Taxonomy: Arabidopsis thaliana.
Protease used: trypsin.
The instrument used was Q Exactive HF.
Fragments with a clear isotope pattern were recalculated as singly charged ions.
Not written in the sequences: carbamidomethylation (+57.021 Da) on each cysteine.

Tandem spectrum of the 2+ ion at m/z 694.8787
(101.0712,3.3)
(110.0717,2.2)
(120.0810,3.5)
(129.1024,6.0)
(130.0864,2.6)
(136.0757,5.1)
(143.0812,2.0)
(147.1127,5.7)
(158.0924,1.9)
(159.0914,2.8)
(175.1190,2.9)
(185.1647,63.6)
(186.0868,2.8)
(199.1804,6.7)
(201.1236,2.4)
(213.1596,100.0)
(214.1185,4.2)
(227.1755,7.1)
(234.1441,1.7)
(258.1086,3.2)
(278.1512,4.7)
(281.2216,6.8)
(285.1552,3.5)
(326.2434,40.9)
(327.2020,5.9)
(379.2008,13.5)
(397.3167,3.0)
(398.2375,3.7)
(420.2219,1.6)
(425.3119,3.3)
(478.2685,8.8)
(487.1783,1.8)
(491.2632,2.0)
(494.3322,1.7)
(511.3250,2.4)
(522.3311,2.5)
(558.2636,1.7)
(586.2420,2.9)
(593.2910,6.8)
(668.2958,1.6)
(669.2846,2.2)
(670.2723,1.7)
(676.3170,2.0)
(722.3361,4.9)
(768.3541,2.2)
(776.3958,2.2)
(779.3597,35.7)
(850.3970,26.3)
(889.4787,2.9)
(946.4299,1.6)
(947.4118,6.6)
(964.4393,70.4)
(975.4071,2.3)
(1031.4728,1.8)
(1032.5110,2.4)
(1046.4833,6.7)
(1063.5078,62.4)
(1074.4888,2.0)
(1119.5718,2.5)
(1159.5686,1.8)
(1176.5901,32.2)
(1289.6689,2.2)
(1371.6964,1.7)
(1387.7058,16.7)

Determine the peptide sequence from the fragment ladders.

Since the precursor at m/z 694.8787 has charge 2+, its neutral mass is 1387.743 Da.

y series (read from the C-terminus; start 19.018, water plus a proton):
y1 147.1127: +128.0949 = K
y2 278.1512: +131.0385 = M
y3 379.2008: +101.0496 = T
y4 478.2685: +99.0677 = V
y5 593.2910: +115.0225 = D
y6 722.3361: +129.0451 = E
y7 779.3597: +57.0236 = G
y8 850.3970: +71.0373 = A
y9 964.4393: +114.0423 = N
y10 1063.5078: +99.0685 = V
y11 1176.5901: +113.0823 = L/I
y12 1289.6689: +113.0788 = L/I
MH+ minus the last y ion: 99.08 = V

b series, N-terminal residue first, counted from a proton (1.007):
b2 213.1596: +212.1523 = a gap, perhaps L/I + V
b3 326.2434: +113.0838 = L/I
b4 425.3119: +99.0685 = V

The match is the peptide VLIVNAGEDVTMK. Its calculated mass is 1387.738 Da. The ladders do not distinguish L from I.

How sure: 0.99
Marked peaks: y(1)-H2O (129.1024); y(1)-NH3 (130.0864); y(1) (147.1127); int NA-CO (158.0924); a(2) (185.1647); int NA (186.0868); int LI-CO (199.1804); int VT (201.1236); b(2) (213.1596); int VN (214.1185); int LI (227.1755); int AGE (258.1086); y(2) (278.1512); int VNA (285.1552); b(3) (326.2434); int IVN (327.2020); y(3) (379.2008); a(4) (397.3167); int IVNA (398.2375); b(4) (425.3119); y(4) (478.2685); b(5)-NH3 (522.3311); y(5) (593.2910); y(6) (722.3361); y(7) (779.3597); y(8) (850.3970); y(9)-H2O (946.4299); y(9)-NH3 (947.4118); y(9) (964.4393); y(10)-NH3 (1046.4833); y(10) (1063.5078); y(11)-NH3 (1159.5686); y(11) (1176.5901); y(12) (1289.6689)